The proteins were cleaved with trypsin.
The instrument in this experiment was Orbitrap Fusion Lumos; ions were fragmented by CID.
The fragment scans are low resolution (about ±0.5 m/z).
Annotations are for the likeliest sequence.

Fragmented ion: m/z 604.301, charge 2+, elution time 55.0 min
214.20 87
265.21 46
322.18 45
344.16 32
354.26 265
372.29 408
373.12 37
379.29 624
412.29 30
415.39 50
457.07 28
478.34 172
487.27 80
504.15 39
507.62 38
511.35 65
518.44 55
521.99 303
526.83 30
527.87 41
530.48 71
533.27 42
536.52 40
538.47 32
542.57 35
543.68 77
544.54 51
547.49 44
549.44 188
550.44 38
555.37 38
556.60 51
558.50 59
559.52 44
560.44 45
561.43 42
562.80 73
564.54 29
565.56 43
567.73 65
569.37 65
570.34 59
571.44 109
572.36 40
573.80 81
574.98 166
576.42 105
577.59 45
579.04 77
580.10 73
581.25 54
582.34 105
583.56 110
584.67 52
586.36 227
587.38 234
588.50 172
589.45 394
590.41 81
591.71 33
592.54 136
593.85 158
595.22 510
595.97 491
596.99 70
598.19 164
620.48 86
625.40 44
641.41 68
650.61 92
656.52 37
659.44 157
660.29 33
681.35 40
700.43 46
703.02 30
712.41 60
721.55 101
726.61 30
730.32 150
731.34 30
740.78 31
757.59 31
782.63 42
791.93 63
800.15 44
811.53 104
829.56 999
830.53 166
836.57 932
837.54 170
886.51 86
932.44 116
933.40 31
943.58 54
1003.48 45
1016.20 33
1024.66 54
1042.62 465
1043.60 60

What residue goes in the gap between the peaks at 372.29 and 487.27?
The gap equals 114.98 and corresponds to aspartate (D), which has a residue mass of 115.03.

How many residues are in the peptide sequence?
It contains 14 residues.

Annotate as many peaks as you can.
| m/z | ion |
|---|---|
| 265.21 | y2 |
| 354.26 | b5-H2O |
| 372.29 | b5 |
| 373.12 | b5 isotope |
| 379.29 | y4 |
| 478.34 | y5 |
| 487.27 | b6 |
| 549.44 | y6 |
| 550.44 | y6 isotope |
| 595.22 | p-H2O^2+ |
| 620.48 | y7 |
| 641.41 | b8-H2O |
| 659.44 | b8 |
| 660.29 | b8 isotope |
| 712.41 | b9-H2O |
| 721.55 | y8 |
| 730.32 | b9 |
| 731.34 | b9 isotope |
| 811.53 | b10-H2O |
| 829.56 | b10 |
| 830.53 | b10 isotope |
| 836.57 | y9 |
| 837.54 | y9 isotope |
| 886.51 | b11 |
| 943.58 | b12 |
| 1024.66 | b13-H2O |
| 1042.62 | b13 |
| 1043.60 | b13 isotope |

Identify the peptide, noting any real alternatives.
#1 GTGGVDTAAVGGVF 0.99